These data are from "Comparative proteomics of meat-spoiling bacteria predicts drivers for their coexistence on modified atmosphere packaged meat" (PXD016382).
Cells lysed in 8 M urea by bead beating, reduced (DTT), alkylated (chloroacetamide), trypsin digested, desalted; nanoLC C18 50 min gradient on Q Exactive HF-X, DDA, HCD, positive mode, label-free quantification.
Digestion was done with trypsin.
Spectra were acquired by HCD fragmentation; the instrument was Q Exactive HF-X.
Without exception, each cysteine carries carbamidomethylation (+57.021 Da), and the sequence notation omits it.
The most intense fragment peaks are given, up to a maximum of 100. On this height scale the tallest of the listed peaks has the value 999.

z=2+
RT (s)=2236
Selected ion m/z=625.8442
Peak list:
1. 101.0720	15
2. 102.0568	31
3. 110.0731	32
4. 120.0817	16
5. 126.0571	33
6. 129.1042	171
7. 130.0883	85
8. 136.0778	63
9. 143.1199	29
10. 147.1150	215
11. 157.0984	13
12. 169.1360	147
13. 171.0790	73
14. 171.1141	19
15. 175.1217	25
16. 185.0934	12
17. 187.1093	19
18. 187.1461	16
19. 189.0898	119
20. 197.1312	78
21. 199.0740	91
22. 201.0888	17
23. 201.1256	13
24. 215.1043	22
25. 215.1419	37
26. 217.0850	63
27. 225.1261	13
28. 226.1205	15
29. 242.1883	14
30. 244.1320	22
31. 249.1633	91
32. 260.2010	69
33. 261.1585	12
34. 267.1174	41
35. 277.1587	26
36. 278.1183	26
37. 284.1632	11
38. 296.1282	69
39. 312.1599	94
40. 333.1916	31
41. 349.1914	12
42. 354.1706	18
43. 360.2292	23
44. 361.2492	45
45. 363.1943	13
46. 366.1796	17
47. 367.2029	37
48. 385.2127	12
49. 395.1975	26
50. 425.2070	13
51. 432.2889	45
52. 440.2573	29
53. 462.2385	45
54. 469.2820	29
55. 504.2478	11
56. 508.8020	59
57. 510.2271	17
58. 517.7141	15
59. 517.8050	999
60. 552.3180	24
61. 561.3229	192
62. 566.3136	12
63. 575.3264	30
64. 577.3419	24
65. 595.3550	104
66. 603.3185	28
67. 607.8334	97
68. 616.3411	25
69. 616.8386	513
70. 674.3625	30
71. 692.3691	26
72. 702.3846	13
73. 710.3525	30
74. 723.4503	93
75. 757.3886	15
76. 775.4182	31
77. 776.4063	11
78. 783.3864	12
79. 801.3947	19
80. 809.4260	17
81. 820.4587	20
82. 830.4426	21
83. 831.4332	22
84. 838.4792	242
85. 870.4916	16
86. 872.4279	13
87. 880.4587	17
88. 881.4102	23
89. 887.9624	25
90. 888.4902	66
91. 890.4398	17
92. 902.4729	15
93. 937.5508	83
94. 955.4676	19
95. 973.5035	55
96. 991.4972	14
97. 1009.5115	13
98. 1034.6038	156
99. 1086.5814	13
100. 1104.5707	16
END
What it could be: {"ESPVDKYATLK": "99%"}
PTMs: none | Chemical formula: C56H91N13O19 | Explained intensity: 76% | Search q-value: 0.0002 | Neutral mass: 1249.674 Da | Order not fixed by the main ion series: none
Annotated peaks: 517.8050 = y9(2+) | 616.8386 = precursor-H2O(2+) | 838.4792 = y7 | 147.1150 = y1 | 561.3229 = y10(2+) | 129.1042 = y1-H2O | 1034.6038 = y9 | 169.1360 = internal PV-CO | 189.0898 = a2 | 595.3550 = y5 | 312.1599 = internal PVD | 723.4503 = y6 | 199.0740 = b2-H2O | 130.0883 = y1-NH3 | 937.5508 = y8 | 197.1312 = internal PV | 296.1282 = b3-H2O | 260.2010 = y2 | 136.0778 = imm(Y) | 217.0850 = b2 | 508.8020 = y9-H2O(2+) | 361.2492 = y3 | 432.2889 = y4 | 215.1419 = internal TL | 102.0568 = a1 | 674.3625 = internal PVDKYA | 469.2820 = y8(2+) | 440.2573 = internal PVDK | 603.3185 = internal PVDKY | 395.1975 = b4-H2O | 552.3180 = y10-H2O(2+) | 577.3419 = y5-H2O | 215.1043 = internal VD | 244.1320 = internal DK | 187.1093 = internal VD-CO | 801.3947 = b7-H2O | 890.4398 = b8 | 510.2271 = b5-H2O | 187.1461 = internal TL-CO | 1104.5707 = b10 | 991.4972 = b9 | 242.1883 = y2-H2O | 157.0984 = internal SP-CO | 872.4279 = b8-H2O | 185.0934 = internal SP | 284.1632 = internal SPV